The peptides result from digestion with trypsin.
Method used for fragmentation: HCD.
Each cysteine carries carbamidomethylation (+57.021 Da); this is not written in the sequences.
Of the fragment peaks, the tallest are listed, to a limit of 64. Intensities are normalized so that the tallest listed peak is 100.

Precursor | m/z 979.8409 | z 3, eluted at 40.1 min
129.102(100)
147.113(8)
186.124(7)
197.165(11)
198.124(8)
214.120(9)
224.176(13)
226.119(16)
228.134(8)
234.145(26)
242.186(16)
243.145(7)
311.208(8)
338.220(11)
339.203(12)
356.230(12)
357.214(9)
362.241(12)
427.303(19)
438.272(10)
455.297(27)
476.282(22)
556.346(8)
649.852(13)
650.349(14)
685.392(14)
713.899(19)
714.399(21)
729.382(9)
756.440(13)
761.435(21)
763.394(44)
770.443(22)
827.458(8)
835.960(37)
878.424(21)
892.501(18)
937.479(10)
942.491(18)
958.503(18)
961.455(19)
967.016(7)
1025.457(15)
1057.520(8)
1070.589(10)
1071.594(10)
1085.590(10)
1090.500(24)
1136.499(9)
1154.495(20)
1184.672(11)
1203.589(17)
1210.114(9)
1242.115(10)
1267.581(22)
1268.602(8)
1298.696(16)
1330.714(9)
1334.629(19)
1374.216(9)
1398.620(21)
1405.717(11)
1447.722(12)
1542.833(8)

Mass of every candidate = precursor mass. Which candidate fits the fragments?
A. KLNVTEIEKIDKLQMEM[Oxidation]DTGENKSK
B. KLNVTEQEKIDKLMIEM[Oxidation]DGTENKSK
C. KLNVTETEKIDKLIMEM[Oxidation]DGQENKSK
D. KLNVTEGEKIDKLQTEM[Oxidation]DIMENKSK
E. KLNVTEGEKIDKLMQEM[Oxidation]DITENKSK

Best fit: B

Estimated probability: 0.90
Labelled peaks: y1-H2O 129.10, y1 147.11, int(NV-CO) 186.12, int(NV) 214.12, b2-H2O 224.18, int(LN) 228.13, y2 234.15, b2 242.19, int(NK) 243.15, b3-H2O 338.22, b3-NH3 339.20, b3 356.23, int(KID) 357.21, y3 362.24, a4 427.30, b4-NH3 438.27, b4 455.30, y4 476.28, b5 556.35, b11 2+ 649.85, b11 2+ iso1 650.35, b6 685.39, b12 2+ 713.90, b12 2+ iso1 714.40, b13-H2O 2+ 761.44, y7 763.39, b13 2+ 770.44, b14-NH3 2+ 827.46, b14 2+ 835.96, y8 878.42, b15 2+ 892.50, b8 942.49, precursor-CH4SO 3+ 958.50, y9-CH4SO 961.46, y9 1025.46, b9 1070.59, b9 iso1 1071.59, y10-CH4SO 1090.50, y10-H2O 1136.50, y10 1154.50, y11-CH4SO 1203.59, y21 2+ 1242.12, y11 1267.58, b11 1298.70, y12-CH4SO 1334.63, y12 1398.62